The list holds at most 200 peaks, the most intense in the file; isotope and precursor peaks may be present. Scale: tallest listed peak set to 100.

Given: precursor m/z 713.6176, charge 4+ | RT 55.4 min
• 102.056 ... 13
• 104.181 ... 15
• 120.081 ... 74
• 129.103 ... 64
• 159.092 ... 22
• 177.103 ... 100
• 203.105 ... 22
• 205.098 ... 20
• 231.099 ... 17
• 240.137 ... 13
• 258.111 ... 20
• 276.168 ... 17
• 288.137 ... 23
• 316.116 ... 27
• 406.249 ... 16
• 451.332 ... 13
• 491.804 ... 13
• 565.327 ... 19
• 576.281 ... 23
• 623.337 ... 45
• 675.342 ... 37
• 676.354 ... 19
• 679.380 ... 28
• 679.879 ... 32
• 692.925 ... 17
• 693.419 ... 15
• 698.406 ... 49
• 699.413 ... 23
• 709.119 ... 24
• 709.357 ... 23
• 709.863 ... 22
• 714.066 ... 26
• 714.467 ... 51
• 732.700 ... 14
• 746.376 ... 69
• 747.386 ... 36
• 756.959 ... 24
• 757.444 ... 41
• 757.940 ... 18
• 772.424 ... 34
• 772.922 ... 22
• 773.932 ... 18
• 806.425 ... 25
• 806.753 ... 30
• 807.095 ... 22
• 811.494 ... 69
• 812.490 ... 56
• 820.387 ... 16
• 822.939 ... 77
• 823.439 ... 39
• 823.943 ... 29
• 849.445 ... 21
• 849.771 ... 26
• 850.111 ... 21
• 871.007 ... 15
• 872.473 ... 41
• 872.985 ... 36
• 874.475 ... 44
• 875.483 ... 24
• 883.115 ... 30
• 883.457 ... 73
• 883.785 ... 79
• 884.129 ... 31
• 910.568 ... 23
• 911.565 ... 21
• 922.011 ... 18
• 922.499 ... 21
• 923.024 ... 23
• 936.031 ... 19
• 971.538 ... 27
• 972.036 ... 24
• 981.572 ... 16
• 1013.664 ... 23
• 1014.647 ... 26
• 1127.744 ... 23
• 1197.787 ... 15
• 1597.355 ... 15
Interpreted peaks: 276.168: y(2) +TR, 203.105: y(3)^2+ +E, 576.281: y(5) +GN, 675.342: y(6) +V, 746.376: y(7) +A, 874.475: y(8) +K, 565.327: y(11)^2+ +AAI, 679.380: y(13)^2+ +ID, 772.424: y(14)^2+ +W, 822.939: y(15)^2+ +T, 872.473: y(16)^2+ +V, 922.011: y(17)^2+ +V, 806.425: y(22)^3+, 849.445: y(23)^3+ +E, 883.115: y(24)^3+ +T, 205.098: b(2) +GF, 288.137: b(3)-H2O, 177.103: a(2), 709.119: prec-H2O^4+, 709.357: prec-NH3^4+, 231.099: internal-TE, 258.111: internal-DAA, 316.116: internal-EAD, 102.056: immonium E, 120.081: immonium F, 159.092: immonium W, 679.879: y(13)^2+ iso1, 747.386: y(7) iso1, 772.922: y(14)^2+ iso1, 806.753: y(22)^3+ iso1, 823.439: y(15)^2+ iso1, 823.943: y(15)^2+ iso2, 875.483: y(8) iso1, 883.457: y(24)^3+ iso1, 883.785: y(24)^3+ iso2
Putative IDs:
1. GFTEADMEKVVTWIDAAIKAVGNETR (0.99)
Mass error: +6.7 ppm
Intensity explained: 53%
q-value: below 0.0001
Protein match: Serine hydroxymethyltransferase (glyA, A0A4P6HII6)
Measured neutral mass: 2850.441 Da
Order not fixed by the main ion series: G1-F2, A5-K9, I14-D15, A16-I18, G22-N23, T25-R26

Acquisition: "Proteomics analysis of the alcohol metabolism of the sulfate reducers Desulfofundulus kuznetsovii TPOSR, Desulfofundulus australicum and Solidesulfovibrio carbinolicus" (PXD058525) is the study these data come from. Sample conditions: material: cells; genotype: wild type; treatment: electron donor: ethanol; dose: 20 mM; medium: sulfate basal medium with cobalt and vitamin B12; time: mid-exponential phase. The sample was digested using trypsin. Fragmentation by HCD; spectra measured on Orbitrap Exploris 480.